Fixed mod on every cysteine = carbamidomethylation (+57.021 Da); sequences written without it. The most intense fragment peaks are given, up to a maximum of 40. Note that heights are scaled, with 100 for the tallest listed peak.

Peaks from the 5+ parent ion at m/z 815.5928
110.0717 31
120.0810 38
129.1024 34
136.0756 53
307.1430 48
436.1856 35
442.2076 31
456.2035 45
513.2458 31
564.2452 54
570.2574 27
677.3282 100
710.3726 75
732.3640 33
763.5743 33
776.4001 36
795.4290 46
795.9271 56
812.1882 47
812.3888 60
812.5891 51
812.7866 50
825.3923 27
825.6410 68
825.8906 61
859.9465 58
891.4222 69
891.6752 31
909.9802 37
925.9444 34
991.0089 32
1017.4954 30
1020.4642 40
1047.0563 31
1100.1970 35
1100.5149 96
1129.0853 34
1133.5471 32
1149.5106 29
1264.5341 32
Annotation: {"y2": 307.1430, "y3": 436.1856, "y4": 564.2452, "y5": 677.3282, "y6": 776.4001, "y7": 891.4222, "y8": 1020.4642, "y9": 1149.5106, "y10": 1264.5341, "y25+++": 1017.4954, "b4": 513.2458, "b8++": 456.2035, "b10++": 570.2574, "y1-H2O": 129.1024, "precursor-NH3^5": 812.1882, "Imm-H": 110.0717, "Imm-F": 120.0810, "precursor-NH3^5 M+1": 812.3888, "precursor-NH3^5 M+2": 812.5891, "precursor-NH3^5 M+3": 812.7866}
Candidates, best first:
1) FDLHSSSHIDTLLEREDVTLKELMDEEDVLQECK (0.90)
Modifications: only the fixed ones
Monoisotopic mass: 4072.9245 Da
Precursor mass error: +0.8 ppm
Share of listed intensity explained: 49%
Backbone bonds with an ion: 13 of 33
From protein: Serine/threonine-protein phosphatase 6 regulatory subunit 3 (PPP6R3, Q5H9R7)
Taxon: Homo sapiens
Precursor neutral mass: 4072.928 Da
Residues the ladder does not order: F1-H4, S5-H8, T11-M24, C33-K34

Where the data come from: The biological source of the sample is Homo sapiens. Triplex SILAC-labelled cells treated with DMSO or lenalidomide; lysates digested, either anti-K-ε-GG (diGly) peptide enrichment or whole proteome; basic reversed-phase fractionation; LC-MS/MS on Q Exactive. Experimental condition: extract: whole proteome; method: triplex SILAC (light/medium/heavy), basic reversed-phase fractionation, Q Exactive; silac mix: light DMSO, medium lenalidomide 1 uM, heavy lenalidomide 10 uM; fraction: 04. enzyme=trypsin. Spectra were acquired by HCD fragmentation.